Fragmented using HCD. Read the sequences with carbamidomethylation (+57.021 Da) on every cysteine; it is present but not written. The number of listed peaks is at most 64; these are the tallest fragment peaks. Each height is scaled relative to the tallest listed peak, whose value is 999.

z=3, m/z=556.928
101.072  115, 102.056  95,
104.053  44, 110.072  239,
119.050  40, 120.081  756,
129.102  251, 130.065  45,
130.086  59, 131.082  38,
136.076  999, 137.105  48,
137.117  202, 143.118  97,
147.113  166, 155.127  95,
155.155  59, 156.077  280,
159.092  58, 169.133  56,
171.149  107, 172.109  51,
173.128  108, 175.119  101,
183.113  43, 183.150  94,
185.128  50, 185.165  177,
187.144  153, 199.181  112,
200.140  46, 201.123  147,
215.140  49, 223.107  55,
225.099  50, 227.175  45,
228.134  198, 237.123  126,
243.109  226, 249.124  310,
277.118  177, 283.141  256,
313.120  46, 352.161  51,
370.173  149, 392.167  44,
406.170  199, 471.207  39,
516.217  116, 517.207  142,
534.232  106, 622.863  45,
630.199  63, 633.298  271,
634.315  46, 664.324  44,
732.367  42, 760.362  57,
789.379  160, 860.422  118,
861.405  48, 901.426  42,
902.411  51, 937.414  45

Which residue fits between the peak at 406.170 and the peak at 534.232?
The separation is 128.062, consistent with glutamine (Q) at residue mass 128.059.

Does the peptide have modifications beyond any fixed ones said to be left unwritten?
None.

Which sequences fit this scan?
FEPGQSYAGVVQYSH
Match confidence: almost certain, 99%
Other possibilities: nothing close

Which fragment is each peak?
101.072 (immonium Q), 102.056 (immonium E), 110.072 (immonium H), 120.081 (immonium F), 136.076 (immonium Y), 156.077 (y1), 200.140 (internal VQ-28), 225.099 (y2-18), 228.134 (internal VQ), 243.109 (y2), 249.124 (a2), 277.118 (b2), 283.141 (internal PGQ), 370.173 (internal PGQS), 406.170 (y3), 516.217 (y4-18), 517.207 (y4-17), 534.232 (y4), 633.298 (y5), 732.367 (y6), 789.379 (y7), 860.422 (y8), 937.414 (b9)